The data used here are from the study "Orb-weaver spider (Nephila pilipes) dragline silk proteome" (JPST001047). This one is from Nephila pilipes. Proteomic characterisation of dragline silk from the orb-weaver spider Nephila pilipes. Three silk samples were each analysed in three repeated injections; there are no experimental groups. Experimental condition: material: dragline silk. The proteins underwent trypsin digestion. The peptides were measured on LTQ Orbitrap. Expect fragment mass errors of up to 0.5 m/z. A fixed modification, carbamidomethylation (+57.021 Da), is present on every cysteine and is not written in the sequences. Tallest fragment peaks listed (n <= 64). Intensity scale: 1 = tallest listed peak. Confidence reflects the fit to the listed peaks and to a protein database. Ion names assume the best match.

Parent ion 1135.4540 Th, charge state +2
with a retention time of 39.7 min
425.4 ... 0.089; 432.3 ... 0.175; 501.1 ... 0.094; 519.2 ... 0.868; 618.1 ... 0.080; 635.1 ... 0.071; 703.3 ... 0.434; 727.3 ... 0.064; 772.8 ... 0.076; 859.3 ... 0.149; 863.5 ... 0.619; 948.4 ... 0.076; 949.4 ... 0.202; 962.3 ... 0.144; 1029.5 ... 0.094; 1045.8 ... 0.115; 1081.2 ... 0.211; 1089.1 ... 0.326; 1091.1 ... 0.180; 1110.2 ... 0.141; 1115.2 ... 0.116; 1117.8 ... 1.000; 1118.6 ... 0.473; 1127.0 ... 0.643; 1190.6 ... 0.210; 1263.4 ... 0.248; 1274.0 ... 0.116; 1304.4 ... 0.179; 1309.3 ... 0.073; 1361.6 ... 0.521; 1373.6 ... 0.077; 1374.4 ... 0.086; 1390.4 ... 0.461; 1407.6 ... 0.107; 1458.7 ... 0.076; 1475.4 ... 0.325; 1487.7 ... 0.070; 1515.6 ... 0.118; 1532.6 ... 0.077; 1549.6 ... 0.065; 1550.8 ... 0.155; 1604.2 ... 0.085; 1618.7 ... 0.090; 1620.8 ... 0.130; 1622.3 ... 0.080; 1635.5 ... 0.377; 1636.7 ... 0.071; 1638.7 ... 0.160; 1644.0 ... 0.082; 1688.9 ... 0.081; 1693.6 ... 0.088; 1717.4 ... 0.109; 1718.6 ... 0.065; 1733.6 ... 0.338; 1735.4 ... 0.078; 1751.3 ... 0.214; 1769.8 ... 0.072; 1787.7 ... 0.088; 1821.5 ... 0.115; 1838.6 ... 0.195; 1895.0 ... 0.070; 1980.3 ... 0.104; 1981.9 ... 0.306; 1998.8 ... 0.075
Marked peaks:
| m/z | ion |
|---|---|
| 432.3 | y3 |
| 519.2 | y4 |
| 703.3 | y6 |
| 863.5 | y7 |
| 962.3 | y8 |
| 1190.6 | y11 |
| 1304.4 | y13 |
| 1361.6 | y14 |
| 1475.4 | y15 |
| 1635.5 | y16 |
| 1895.0 | y18 |
| 1981.9 | y19 |
| 635.1 | b5 |
| 1407.6 | b14 |
| 1638.7 | b16 |
| 1838.6 | b18 |
| 1998.8 | b19 |
| 501.1 | y4-H2O |
| 1458.7 | y15-NH3 |
| 1618.7 | y16-NH3 |
| 618.1 | b5-NH3 |
| 948.4 | b8-H2O |
| 949.4 | b8-NH3 |
| 1549.6 | b15-H2O |
| 1733.6 | b17-H2O |
| 1636.7 | y16+i |
Best candidate: QCSCVCNGGGGGNVCAISCPR (99%)
Mods: only the fixed ones | Elemental formula: C84H140N32O32S5 | Error: +0.9 ppm | Bond coverage: 14 of 20 | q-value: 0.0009 | Protein: Spider silk-constituting element SpiCE-NMa2A4 (SpiCE-NMa2A4, A0A8X6UKR5) | Protein positions: 136-156